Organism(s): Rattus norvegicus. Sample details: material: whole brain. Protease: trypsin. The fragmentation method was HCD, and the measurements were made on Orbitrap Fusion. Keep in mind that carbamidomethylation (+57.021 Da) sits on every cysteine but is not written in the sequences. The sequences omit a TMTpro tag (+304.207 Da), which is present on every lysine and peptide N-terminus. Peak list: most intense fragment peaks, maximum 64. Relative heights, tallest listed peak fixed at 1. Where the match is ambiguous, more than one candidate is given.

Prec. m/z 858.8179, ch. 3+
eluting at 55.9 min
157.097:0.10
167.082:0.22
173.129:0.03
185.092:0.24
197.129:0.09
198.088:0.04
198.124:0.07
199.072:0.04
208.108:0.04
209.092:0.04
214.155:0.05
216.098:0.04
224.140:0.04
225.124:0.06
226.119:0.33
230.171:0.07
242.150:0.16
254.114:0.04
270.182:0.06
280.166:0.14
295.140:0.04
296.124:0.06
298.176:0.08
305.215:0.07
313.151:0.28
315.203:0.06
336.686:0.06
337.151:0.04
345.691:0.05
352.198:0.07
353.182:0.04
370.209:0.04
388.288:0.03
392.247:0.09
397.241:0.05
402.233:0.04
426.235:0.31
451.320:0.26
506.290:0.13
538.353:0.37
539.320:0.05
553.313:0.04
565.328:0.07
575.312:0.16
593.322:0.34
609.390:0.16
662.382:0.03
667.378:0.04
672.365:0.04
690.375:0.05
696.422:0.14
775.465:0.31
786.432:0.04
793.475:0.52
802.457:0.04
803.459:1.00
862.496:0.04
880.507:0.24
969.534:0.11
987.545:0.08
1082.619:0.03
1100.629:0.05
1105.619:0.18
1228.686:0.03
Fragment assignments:
- y1+, 451.320
- y2+, 538.353
- y3+, 609.390
- y4+, 696.422
- y5+, 793.475
- y5++, 397.241
- y6+, 880.507
- y8+, 1105.619
- y8++, 553.313
- b1+, 392.247
- b2+, 506.290
- b3+, 593.322
- b4+, 690.375
- b5+, 803.459
- b7+, 987.545
- b8+, 1100.629
- b9+, 1228.686
- y5-H2O+, 775.465
- y6-H2O+, 862.496
- b3-H2O+, 575.312
- b4-H2O+, 672.365
- b5-NH3+, 786.432
- b7-H2O+, 969.534
- b8-H2O+, 1082.619
- a3+, 565.328
- a4+, 662.382
- int(SP-CO), 157.097
- int(SP-H2O), 167.082
- int(SP), 185.092
- int(QS-H2O), 198.088
- int(QP-CO), 198.124
- int(IQ-CO), 214.155
- int(QS), 216.098
- int(QP), 226.119
- int(IQ), 242.150
- int(SPL-H2O), 280.166
- int(PQS-H2O), 295.140
- int(SPL), 298.176
- int(PQS), 313.151
- int(QLQ), 370.209
- int(PSIQ), 426.235
- int(PSIQL), 539.320
- int(PSIQLQ), 667.378
- intact tag, 305.215
Suggested sequence: SNSPLPSIQLQPQSPSASK
Confidence in the match: secure, 99%
Modified residues: only the fixed ones; Molecular formula: C100[13C]14H190N26[15N]4O36; Calculated monoisotopic mass: 2573.4310 Da; Precursor mass error: +0.3 ppm; Share of listed intensity explained: 87%; Bonds covered: 15 of 18; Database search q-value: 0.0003; Precursor neutral mass: 2573.432 Da